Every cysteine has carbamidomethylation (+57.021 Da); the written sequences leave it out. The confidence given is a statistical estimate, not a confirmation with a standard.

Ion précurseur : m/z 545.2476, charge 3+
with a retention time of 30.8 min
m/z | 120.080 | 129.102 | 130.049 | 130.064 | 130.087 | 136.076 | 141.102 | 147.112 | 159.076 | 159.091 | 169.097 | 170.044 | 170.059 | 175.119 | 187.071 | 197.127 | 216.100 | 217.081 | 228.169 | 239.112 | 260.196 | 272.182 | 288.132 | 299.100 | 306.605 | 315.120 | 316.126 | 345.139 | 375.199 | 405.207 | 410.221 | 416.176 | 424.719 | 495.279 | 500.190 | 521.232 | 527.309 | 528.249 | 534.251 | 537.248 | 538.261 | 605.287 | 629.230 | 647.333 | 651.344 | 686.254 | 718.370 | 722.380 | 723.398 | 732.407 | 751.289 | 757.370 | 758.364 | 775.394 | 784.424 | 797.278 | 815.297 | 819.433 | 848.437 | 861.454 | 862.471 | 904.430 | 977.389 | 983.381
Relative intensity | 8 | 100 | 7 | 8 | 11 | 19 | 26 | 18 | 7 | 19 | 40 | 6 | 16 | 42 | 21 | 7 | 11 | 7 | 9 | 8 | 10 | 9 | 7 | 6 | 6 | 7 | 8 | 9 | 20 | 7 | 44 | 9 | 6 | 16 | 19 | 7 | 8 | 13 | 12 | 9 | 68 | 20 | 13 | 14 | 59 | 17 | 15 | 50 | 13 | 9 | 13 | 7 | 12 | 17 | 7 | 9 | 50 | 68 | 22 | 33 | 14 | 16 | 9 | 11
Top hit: HTM[Oxidation]NEGEPAIYAER [0.99]
Modified residues: oxidation on M3
Mass error: +0.5 ppm
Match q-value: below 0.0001
Observed mass: 1632.721 Da
What each peak is:
538.261	y4
819.433	y7
651.344	y5
722.380	y6
815.297	b7
410.221	y7²⁺
175.119	y1
169.097	int. PA
141.102	int. PA-CO
187.071	int. EG
375.199	y3
500.190	b4
136.076	Y immonium
686.254	b6
629.230	b5
983.381	b9
797.278	b7-H2O
239.112	b2
159.076	int. EG-CO
521.232	y4-NH3
315.120	b5²⁺
306.605	b5-NH3²⁺

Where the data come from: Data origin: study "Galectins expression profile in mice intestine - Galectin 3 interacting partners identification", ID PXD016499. The sample originates from Mus musculus. Sample conditions: strain: C57BL/6; material: jejunum enterocytes. The proteins had been digested by trypsin. Ion dissociation was performed by HCD.